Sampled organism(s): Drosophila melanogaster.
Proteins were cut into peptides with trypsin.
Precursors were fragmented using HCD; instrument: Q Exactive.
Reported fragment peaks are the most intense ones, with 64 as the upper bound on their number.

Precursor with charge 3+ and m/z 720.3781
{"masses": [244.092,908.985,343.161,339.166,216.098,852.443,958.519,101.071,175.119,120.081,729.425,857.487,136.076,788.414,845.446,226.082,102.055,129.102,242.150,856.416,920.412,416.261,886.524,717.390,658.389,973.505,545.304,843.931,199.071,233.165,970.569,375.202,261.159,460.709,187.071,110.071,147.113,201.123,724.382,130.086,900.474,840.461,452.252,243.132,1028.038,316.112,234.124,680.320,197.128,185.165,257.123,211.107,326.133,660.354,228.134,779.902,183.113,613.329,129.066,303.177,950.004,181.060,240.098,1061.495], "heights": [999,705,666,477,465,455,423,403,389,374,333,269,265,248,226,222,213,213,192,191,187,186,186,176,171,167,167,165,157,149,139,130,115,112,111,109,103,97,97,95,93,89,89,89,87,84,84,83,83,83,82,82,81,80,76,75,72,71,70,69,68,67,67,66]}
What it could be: no reliable match